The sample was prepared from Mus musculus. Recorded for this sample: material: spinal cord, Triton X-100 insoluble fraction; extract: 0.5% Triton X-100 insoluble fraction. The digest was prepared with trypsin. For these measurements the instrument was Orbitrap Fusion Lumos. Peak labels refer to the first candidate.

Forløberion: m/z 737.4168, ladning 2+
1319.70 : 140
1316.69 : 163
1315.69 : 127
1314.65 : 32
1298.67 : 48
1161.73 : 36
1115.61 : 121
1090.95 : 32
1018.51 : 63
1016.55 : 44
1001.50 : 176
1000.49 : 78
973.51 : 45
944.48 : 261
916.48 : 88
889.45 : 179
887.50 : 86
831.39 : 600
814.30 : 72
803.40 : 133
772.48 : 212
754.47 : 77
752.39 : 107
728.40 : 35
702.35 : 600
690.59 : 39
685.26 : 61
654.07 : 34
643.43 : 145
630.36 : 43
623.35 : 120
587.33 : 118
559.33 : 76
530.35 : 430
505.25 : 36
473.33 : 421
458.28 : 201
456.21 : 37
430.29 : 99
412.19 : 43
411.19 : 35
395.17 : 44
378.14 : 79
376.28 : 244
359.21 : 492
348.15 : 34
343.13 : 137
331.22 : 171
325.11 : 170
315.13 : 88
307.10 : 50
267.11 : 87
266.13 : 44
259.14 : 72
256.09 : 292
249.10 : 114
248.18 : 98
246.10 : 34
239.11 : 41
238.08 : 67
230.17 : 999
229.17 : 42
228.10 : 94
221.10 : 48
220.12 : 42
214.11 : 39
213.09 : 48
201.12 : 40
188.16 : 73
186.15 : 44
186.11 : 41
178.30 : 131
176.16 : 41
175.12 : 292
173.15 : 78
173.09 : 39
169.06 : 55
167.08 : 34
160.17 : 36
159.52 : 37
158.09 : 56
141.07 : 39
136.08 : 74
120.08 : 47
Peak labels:
ion	m/z
y1	376.28
y2	473.33
y3	530.35
y4	643.43
y5	772.48
y6	887.50
y7	1016.55
y8	1115.61
b1	359.21
b2	458.28
b3	587.33
b4	702.35
b5	831.39
b6	944.48
b7	1001.50
y5-H2O	754.47
a1	331.22
a2	430.29
a3	559.33
a5	803.40
a6	916.48
a7	973.51
p-H2O++	728.40
whole tag	230.17
Ranking:
1) [TMT6plex]-EVEDELGPK[TMT6plex] [99%]
PTMs: a TMT 6/10/11-plex tag on the N-terminus and a TMT 6/10/11-plex tag on K9
Explained intensity: 57%
Bonds covered: 8 of 8
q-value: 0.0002
Taxon: Mus musculus
Measured neutral mass: 1472.819 Da
Stretches of unproven order: none